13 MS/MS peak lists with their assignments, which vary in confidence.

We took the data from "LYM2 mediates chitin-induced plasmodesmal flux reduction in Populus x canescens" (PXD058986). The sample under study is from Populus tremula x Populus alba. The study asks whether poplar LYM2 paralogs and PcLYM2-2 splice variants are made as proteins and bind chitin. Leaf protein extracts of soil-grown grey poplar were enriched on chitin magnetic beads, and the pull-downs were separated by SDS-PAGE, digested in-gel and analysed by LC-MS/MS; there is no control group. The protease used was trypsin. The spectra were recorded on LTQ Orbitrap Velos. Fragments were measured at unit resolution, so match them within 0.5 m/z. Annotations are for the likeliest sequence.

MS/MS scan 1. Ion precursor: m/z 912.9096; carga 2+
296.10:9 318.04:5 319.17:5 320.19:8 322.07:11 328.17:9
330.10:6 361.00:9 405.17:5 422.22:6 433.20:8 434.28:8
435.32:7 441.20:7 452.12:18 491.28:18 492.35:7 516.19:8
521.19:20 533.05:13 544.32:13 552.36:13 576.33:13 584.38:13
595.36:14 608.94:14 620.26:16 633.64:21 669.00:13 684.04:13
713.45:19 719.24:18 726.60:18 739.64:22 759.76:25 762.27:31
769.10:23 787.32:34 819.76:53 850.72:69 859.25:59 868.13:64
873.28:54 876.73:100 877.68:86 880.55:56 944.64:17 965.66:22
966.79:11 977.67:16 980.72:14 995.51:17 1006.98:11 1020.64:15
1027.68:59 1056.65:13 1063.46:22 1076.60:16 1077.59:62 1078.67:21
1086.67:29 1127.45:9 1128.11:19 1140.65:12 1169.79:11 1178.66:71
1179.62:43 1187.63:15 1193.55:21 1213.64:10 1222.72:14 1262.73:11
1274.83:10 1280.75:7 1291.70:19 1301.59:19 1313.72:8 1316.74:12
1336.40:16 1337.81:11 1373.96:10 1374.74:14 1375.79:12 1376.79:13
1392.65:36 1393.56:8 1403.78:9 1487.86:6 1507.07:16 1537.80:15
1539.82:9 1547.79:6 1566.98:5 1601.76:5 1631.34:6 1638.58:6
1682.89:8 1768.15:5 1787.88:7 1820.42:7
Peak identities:
319.17 → y_3
491.28 → y_5
620.26 → y_6
1020.64 → y_10
1077.59 → y_11
1178.66 → y_12
1291.70 → y_13
1392.65 → y_14
1539.82 → y_15
433.20 → b_4
516.19 → b_5-H2O
787.32 → b_8-H2O
1187.63 → b_12-H2O
1316.74 → b_13-H2O
405.17 → a_4
492.35 → y_5 13C
1078.67 → y_11 13C
1179.62 → y_12 13C
1393.56 → y_14 13C
Assignment: LDGM[Oxidation]TLTGEGTIEGN[Deamidated]GDK, 95%
Backbone bonds with an ion: 9 of 17
Precursor neutral mass: 1823.805 Da
Residues whose order the peaks leave open: L1-G3, E9-I12, G14-N15, G16-K18

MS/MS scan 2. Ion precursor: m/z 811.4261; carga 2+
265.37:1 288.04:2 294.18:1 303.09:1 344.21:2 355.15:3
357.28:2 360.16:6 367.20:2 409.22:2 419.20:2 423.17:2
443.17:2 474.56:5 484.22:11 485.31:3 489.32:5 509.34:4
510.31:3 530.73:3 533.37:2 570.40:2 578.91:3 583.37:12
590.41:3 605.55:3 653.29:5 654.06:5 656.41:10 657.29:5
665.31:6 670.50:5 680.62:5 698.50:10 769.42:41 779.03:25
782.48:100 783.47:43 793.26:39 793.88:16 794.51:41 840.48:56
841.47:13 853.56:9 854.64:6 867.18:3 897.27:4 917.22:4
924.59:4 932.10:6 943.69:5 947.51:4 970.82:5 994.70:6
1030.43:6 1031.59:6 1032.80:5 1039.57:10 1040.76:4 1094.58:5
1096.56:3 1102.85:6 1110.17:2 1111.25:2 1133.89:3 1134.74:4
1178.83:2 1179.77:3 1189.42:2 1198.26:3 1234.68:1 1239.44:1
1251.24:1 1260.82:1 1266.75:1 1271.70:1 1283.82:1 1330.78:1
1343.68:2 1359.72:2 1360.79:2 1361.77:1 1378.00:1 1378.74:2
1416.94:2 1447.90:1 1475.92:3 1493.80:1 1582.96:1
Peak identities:
489.32 → y_4
782.48 → y_7
853.56 → y_8
924.59 → y_9
1039.57 → y_10
355.15 → b_3
484.22 → b_4
583.37 → b_5
698.50 → b_6
769.42 → b_7
840.48 → b_8
1475.92 → b_14
357.28 → y_3-NH3
570.40 → y_5-H2O
670.50 → a_6
485.31 → b_4 13C
783.47 → y_7 13C
841.47 → b_8 13C
854.64 → y_8 13C
1040.76 → y_10 13C
Assignment: [Formyl]-LNVEVDAAPPVDLNK, 90%
Backbone bonds with an ion: 8 of 14
Precursor neutral mass: 1620.838 Da
Residues whose order the peaks leave open: L1-V3, P9-V11, D12-N14

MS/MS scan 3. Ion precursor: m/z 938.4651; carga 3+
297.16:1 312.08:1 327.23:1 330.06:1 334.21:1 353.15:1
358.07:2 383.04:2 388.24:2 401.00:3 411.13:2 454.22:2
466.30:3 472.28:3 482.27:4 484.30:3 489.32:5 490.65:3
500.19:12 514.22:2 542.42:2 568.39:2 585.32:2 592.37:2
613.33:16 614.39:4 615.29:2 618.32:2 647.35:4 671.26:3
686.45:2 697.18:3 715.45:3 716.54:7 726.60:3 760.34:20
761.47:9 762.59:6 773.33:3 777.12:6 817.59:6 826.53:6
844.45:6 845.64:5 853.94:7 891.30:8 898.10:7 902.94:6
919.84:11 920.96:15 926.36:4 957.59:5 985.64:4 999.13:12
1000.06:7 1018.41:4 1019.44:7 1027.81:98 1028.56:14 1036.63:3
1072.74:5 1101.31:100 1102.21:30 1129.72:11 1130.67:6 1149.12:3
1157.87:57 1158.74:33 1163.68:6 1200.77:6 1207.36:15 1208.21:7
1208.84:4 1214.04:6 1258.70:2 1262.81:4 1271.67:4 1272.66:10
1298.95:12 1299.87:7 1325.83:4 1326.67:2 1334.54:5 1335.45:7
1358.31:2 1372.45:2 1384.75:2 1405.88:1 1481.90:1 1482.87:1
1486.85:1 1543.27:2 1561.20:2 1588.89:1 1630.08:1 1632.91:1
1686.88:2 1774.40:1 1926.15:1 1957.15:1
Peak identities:
388.24 → y_4
489.32 → y_5
716.54 → y_7
844.45 → y_8
957.59 → y_9
1072.74 → y_10
1129.72 → y_11
1200.77 → y_12
715.45 → y_15²⁺
999.13 → y_20²⁺
1027.81 → y_21²⁺
1101.31 → y_22²⁺
1157.87 → y_23²⁺
1207.36 → y_24²⁺
500.19 → b_5
613.33 → b_6
760.34 → b_7
817.59 → b_8
985.64 → b_20²⁺
1298.95 → b_26²⁺
826.53 → y_8-H2O
482.27 → b_5-H2O
919.84 → b_19-H2O²⁺
614.39 → b_6 13C
761.47 → b_7 13C
1130.67 → y_11 13C
Assignment: AAEEVIFGESEVTTGAAGDLQQVTGLAK and a sodium ion in place of a proton (+21.982 Da), position not fixed by the fragments, 90%
Precursor neutral mass: 2812.373 Da

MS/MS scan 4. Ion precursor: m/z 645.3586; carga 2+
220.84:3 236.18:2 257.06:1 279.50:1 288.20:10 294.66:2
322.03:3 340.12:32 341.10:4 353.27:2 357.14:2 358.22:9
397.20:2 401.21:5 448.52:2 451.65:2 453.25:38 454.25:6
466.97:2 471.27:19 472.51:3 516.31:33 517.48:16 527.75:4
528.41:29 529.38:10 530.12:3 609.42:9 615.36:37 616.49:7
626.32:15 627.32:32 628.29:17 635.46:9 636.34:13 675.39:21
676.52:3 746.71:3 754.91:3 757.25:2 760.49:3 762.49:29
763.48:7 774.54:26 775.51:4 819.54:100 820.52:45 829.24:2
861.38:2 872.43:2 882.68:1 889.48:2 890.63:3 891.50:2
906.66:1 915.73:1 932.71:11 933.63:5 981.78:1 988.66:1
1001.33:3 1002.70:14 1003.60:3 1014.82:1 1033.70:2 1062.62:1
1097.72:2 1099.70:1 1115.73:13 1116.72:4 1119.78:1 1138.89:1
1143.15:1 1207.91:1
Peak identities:
288.20 → y_2
401.21 → y_3
516.31 → y_4
615.36 → y_5
762.49 → y_6
819.54 → y_7
932.71 → y_8
466.97 → y_8²⁺
358.22 → b_3
471.27 → b_4
528.41 → b_5
675.39 → b_6
774.54 → b_7
889.48 → b_8
1002.70 → b_9
1115.73 → b_10
340.12 → b_3-H2O
453.25 → b_4-H2O
636.34 → precursor-H2O²⁺
454.25 → b_4-H2O 13C
529.38 → b_5 13C
616.49 → y_5 13C
676.52 → b_6 13C
763.48 → y_6 13C
775.51 → b_7 13C
820.52 → y_7 13C
933.63 → y_8 13C
1003.60 → b_9 13C
1116.72 → b_10 13C
Assignment: [Formyl]-DITLGFVDLLR, 90%
Backbone bonds with an ion: 8 of 10
Precursor neutral mass: 1288.703 Da
Residues whose order the peaks leave open: D1-T3

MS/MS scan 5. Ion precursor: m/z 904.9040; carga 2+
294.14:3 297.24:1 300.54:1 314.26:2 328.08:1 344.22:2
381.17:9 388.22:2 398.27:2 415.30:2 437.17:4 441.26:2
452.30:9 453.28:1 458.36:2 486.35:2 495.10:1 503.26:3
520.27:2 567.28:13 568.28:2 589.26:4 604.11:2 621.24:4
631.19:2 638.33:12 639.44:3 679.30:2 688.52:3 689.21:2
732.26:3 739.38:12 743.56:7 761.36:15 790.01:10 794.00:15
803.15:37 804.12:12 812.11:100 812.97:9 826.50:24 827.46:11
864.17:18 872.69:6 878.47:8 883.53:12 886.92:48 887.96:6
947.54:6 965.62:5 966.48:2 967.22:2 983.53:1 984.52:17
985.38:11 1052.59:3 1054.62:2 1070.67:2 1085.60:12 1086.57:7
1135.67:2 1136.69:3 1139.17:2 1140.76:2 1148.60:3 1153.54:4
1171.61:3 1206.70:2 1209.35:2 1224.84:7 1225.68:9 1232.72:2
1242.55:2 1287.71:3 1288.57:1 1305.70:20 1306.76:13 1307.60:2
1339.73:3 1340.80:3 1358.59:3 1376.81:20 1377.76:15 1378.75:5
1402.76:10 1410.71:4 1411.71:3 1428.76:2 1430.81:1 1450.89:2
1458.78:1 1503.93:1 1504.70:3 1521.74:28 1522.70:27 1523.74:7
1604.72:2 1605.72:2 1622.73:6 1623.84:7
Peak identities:
294.14 → y_2
381.17 → y_3
452.30 → y_4
567.28 → y_5
638.33 → y_6
739.38 → y_7
826.50 → y_8
984.52 → y_10
1085.60 → y_11
1305.70 → y_13
1376.81 → y_14
983.53 → b_10
1070.67 → b_11
1171.61 → b_12
1428.76 → b_15
621.24 → y_6-NH3
1287.71 → y_13-H2O
1358.59 → y_14-H2O
415.30 → b_4-H2O
486.35 → b_5-H2O
965.62 → b_10-H2O
1052.59 → b_11-H2O
1153.54 → b_12-H2O
1339.73 → b_14-H2O
1410.71 → b_15-H2O
453.28 → y_4 13C
568.28 → y_5 13C
639.44 → y_6 13C
827.46 → y_8 13C
985.38 → y_10 13C
1086.57 → y_11 13C
1306.76 → y_13 13C
1377.76 → y_14 13C
Assignment: [Formyl]-GVTFAGYTSASTADASM[Oxidation]K, 65%; GVT[Formyl]FAGYTSASTADASM[Oxidation]K, 5%
Precursor neutral mass: 1807.793 Da

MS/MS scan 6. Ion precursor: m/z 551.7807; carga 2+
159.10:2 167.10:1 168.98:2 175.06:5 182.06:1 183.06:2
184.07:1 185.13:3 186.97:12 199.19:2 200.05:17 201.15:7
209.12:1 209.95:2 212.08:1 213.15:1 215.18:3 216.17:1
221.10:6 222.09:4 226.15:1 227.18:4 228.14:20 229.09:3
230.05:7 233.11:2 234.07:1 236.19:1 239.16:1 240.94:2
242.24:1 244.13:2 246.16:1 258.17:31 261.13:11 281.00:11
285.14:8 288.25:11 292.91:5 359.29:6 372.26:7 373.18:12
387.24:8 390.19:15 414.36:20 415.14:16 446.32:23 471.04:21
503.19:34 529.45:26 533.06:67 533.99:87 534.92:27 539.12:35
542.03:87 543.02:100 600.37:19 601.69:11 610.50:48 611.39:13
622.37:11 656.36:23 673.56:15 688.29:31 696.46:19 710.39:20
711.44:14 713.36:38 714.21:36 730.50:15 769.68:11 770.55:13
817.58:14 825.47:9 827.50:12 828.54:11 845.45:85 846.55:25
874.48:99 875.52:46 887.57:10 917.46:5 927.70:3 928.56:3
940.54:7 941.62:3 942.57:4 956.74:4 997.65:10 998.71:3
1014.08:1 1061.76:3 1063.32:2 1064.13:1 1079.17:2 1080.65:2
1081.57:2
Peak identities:
261.13 → y_2
390.19 → y_3
503.19 → y_4
730.50 → y_6
845.45 → y_7
258.17 → b_2
373.18 → b_3
600.37 → b_5
713.36 → b_6
244.13 → y_2-NH3
372.26 → y_3-H2O
414.36 → y_7-H2O²⁺
825.47 → b_7-NH3
230.05 → a_2
543.02 → precursor-H2O²⁺
159.10 → immonium W
846.55 → y_7 13C
Assignment: AWDNLLENK, 75%
Precursor neutral mass: 1101.547 Da

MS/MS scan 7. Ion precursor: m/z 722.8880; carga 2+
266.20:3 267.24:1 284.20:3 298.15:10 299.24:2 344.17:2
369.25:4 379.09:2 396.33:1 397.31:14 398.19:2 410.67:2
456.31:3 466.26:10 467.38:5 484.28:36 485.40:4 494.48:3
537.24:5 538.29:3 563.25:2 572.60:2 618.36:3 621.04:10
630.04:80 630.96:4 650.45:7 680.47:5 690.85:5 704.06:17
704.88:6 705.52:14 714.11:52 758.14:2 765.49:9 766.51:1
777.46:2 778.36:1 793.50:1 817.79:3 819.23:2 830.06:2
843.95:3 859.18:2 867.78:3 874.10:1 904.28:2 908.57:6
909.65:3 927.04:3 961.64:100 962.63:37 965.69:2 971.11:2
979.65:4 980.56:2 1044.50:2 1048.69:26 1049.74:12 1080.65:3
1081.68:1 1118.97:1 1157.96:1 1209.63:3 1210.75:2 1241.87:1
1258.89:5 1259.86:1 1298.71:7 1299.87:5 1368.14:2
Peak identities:
650.45 → y_6
765.49 → y_7
961.64 → y_9
1048.69 → y_10
1258.89 → y_12
630.04 → y_12²⁺
284.20 → b_3
397.31 → b_4
484.28 → b_5
680.47 → b_7
908.57 → b_9
979.65 → b_10
1080.65 → b_11
1298.71 → b_13
621.04 → y_12-H2O²⁺
266.20 → b_3-H2O
1209.63 → b_12-H2O
369.25 → a_4
456.31 → a_5
466.26 → y_4 or b_5-H2O
714.11 → precursor-H2O²⁺
398.19 → b_4 13C
485.40 → b_5 13C
766.51 → y_7 13C
909.65 → b_9 13C
962.63 → y_9 13C
980.56 → b_10 13C
1049.74 → y_10 13C
1081.68 → b_11 13C
1210.75 → b_12-H2O 13C
1259.86 → y_12 13C
1299.87 → b_13 13C
Assignment: [Formyl]-ASPLSPVDLATFAK, 75%; AS[Formyl]PLSPVDLATFAK, 15%
Precursor neutral mass: 1443.761 Da

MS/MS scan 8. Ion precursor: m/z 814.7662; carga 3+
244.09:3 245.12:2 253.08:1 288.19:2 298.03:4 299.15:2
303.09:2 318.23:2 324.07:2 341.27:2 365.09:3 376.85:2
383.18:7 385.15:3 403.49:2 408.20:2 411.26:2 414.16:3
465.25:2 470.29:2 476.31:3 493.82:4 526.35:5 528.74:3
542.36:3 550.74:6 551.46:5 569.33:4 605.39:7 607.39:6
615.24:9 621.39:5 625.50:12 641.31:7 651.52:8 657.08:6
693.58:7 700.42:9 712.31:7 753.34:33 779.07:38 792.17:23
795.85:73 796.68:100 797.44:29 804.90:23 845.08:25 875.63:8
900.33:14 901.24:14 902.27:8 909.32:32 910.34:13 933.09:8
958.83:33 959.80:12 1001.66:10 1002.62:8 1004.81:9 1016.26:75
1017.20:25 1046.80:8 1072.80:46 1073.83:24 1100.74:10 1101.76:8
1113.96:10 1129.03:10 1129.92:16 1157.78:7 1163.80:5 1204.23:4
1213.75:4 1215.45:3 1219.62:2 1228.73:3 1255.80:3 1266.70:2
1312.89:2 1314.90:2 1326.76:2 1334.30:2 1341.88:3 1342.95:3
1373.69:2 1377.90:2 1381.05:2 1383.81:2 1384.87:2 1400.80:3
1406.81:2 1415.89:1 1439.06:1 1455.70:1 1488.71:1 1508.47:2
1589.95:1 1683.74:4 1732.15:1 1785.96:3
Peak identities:
408.20 → y_3
651.52 → y_6
1100.74 → y_10
1213.75 → y_11
1312.89 → y_12
657.08 → y_12²⁺
845.08 → y_15²⁺
909.32 → y_16²⁺
958.83 → y_17²⁺
1016.26 → y_18²⁺
1072.80 → y_19²⁺
1129.03 → y_20²⁺
526.35 → b_5
625.50 → b_6
1228.73 → b_11
615.24 → b_11²⁺
1341.88 → b_12
753.34 → y_20³⁺ or b_7
900.33 → y_16-H2O²⁺ or b_8
1001.66 → y_9 or b_9
1342.95 → b_12 13C
Assignment: SPLLDVQFTQVLVNVHGSVTC[Carbamidomethyl]K at M+1, 98%
Backbone bonds with an ion: 11 of 21
Precursor neutral mass: 2441.277 Da (M+1 peak)
Residues whose order the peaks leave open: S1-P2, F8-Q10, V13-H16, G17-V19, T20-K22

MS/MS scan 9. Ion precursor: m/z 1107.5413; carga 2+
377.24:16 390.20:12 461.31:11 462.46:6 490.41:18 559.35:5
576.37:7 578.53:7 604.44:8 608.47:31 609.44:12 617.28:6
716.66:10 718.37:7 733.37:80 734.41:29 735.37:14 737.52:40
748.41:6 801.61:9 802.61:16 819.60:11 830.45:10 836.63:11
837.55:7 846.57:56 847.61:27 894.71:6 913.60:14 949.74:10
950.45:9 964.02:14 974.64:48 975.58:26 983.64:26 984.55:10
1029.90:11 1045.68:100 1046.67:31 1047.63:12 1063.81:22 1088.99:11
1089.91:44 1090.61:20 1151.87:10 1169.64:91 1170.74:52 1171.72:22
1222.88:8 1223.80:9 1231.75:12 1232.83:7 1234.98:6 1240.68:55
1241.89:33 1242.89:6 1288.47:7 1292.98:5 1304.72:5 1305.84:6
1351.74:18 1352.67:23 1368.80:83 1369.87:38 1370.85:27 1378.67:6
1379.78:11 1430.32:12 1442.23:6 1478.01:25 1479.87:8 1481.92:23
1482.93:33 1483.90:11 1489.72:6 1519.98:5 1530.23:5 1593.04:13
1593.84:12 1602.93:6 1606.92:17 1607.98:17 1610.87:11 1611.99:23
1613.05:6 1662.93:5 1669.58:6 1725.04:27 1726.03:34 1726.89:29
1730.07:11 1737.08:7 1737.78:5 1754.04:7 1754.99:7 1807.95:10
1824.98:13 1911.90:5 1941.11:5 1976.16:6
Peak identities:
461.31 → y_5
608.47 → y_6
737.52 → y_7
836.63 → y_8
983.64 → y_9
1169.64 → y_11
1240.68 → y_12
1368.80 → y_13
1481.92 → y_14
1610.87 → y_15
1725.04 → y_16
1029.90 → y_19²⁺
377.24 → b_3
490.41 → b_4
604.44 → b_5
733.37 → b_6
846.57 → b_7
974.64 → b_8
1045.68 → b_9
1231.75 → b_11
1378.67 → b_12
1606.92 → b_14
1754.04 → b_15
1824.98 → b_16
1911.90 → b_17
819.60 → y_8-NH3
1223.80 → y_12-NH3
1351.74 → y_13-NH3
1807.95 → b_16-NH3
1941.11 → a_18
609.44 → y_6 13C
734.41 → b_6 13C
837.55 → y_8 13C
847.61 → b_7 13C
975.58 → b_8 13C
984.55 → y_9 13C
1046.67 → b_9 13C
1170.74 → y_11 13C
1232.83 → b_11 13C
1369.87 → y_13 13C
1607.98 → b_14 13C
1754.99 → b_15 13C
Assignment: [Carbamidomethyl]-VYGLNEIQAGEM[Oxidation]VEFASGVK, 90%
Backbone bonds with an ion: 15 of 19
Precursor neutral mass: 2213.068 Da
Residues whose order the peaks leave open: Y2-G3, G10-E11, G18-K20

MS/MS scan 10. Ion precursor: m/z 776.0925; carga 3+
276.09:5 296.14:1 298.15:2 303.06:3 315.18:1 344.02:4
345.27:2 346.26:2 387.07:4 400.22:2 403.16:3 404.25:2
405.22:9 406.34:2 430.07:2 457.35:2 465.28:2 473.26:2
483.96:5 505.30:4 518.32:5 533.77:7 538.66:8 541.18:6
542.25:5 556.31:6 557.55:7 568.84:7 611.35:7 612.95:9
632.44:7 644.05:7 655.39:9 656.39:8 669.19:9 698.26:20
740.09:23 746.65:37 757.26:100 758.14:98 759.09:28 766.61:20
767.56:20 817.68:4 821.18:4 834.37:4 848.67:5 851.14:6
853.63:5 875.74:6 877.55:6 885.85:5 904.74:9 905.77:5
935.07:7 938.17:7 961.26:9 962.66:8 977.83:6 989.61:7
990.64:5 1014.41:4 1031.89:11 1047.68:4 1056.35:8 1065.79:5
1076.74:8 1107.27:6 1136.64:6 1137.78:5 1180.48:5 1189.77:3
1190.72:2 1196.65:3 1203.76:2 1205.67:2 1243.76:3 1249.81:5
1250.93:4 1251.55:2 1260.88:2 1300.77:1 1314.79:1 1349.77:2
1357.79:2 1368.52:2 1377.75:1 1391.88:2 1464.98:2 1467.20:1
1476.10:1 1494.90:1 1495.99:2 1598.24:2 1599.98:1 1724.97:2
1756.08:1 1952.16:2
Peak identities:
276.09 → y_2
405.22 → y_3
518.32 → y_4
875.74 → y_7
989.61 → y_8
1076.74 → y_9
1189.77 → y_10
1260.88 → y_11
885.85 → y_16²⁺
935.07 → y_17²⁺
1056.35 → y_19²⁺
556.31 → b_5
853.63 → b_8
1065.79 → b_10
1136.64 → b_11
568.84 → b_11²⁺
1249.81 → b_12
669.19 → b_13²⁺
904.74 → b_17²⁺
961.26 → b_18²⁺
538.66 → y_9²⁺ or b_5-H2O
406.34 → y_3 13C
990.64 → y_8 13C
1137.78 → b_11 13C
1190.72 → y_10 13C
1250.93 → b_12 13C
Assignment: ITLEVPAELVALSNM[Oxidation]PIIEEK at M+1, 90%
Backbone bonds with an ion: 12 of 20
Precursor neutral mass: 2325.256 Da (M+1 peak)
Residues whose order the peaks leave open: I1-T2, L3-E4, P6-E8, L9-V10, M15-I17, E20-K21

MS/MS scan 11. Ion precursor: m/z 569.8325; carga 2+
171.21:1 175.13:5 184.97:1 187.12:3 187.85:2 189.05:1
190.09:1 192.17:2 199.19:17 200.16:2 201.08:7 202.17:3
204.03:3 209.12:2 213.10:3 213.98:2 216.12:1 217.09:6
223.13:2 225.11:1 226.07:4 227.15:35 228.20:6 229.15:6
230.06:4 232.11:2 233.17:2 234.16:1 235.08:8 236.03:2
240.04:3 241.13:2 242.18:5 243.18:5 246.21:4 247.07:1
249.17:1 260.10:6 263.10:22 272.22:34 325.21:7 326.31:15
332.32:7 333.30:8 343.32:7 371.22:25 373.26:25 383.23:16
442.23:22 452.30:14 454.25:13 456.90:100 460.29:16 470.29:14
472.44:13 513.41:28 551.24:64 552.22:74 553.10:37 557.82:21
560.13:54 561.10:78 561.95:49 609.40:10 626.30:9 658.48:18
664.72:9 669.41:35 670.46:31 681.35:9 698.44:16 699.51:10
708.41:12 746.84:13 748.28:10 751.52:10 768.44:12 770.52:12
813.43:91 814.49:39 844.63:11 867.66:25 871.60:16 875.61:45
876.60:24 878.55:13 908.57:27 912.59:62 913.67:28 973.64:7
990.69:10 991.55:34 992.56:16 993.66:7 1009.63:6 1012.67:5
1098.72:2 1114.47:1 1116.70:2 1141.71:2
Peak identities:
175.13 → y_1
272.22 → y_2
371.22 → y_3
442.23 → y_4
513.41 → y_5
698.44 → y_7
813.43 → y_8
912.59 → y_9
456.90 → y_9²⁺
227.15 → b_2
326.31 → b_3
626.30 → b_6
768.44 → b_8
867.66 → b_9
681.35 → y_7-NH3
609.40 → b_6-NH3
751.52 → b_8-NH3
199.19 → a_2
561.10 → precursor-H2O²⁺
814.49 → y_8 13C
913.67 → y_9 13C
Assignment: LLVN[Deamidated]NAAAVPR, 90%; LLVNN[Deamidated]AAAVPR, 10%
Backbone bonds with an ion: 8 of 10
Precursor neutral mass: 1137.650 Da
Residues whose order the peaks leave open: N5-A6

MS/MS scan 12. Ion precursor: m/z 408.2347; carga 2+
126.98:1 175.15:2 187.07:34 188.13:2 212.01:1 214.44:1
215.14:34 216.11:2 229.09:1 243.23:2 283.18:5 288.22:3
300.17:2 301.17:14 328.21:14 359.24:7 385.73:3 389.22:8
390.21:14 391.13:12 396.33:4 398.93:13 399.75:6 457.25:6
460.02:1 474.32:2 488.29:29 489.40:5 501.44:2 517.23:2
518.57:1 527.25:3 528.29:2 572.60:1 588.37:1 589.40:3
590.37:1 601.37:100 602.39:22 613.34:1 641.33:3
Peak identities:
288.22 → y_2
359.24 → y_3
488.29 → y_4
601.37 → y_5
301.17 → y_5²⁺
215.14 → b_2
328.21 → b_3
457.25 → b_4
641.33 → b_6
187.07 → a_2
489.40 → y_4 13C
602.39 → y_5 13C
Assignment: DVIEALR, 70%
Precursor neutral mass: 814.455 Da

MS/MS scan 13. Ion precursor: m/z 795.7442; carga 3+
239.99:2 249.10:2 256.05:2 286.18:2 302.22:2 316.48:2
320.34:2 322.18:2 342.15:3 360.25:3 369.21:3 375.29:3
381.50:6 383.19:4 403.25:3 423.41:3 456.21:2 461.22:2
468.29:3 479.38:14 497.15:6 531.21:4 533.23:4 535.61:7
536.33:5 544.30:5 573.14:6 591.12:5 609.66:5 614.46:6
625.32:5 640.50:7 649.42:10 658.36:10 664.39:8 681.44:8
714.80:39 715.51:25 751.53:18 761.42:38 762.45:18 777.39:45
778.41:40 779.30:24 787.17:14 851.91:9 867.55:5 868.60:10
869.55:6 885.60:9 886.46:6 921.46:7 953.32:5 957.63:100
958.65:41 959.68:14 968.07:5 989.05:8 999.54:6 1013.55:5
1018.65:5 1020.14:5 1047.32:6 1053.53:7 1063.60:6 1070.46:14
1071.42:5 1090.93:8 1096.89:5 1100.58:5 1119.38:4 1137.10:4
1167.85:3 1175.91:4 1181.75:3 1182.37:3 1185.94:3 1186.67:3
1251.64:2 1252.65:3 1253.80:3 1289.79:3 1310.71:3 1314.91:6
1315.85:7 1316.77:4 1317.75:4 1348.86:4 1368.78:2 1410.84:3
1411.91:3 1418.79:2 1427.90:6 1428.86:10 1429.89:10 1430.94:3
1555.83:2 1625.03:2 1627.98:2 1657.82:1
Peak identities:
664.39 → y_5
761.42 → y_6
957.63 → y_8
479.38 → y_8²⁺
1070.46 → y_9
249.10 → b_2
625.32 → b_5
885.60 → b_7
1100.58 → b_9
658.36 → b_11²⁺
1428.86 → b_12
714.80 → b_12²⁺
999.54 → b_17²⁺
867.55 → b_7-H2O
868.60 → b_7-NH3
649.42 → b_11-H2O²⁺
762.45 → y_6 13C
869.55 → b_7-NH3 13C
886.46 → b_7 13C
958.65 → y_8 13C
1071.42 → y_9 13C
1429.89 → b_12 13C
Assignment: TFFNN[Deamidated]LFSQSQLPVPEFLQK, 45%; TFFN[Deamidated]NLFSQSQLPVPEFLQK, 35%; TFFNNLFSQ[Deamidated]SQLPVPEFLQK, 10%
Precursor neutral mass: 2384.211 Da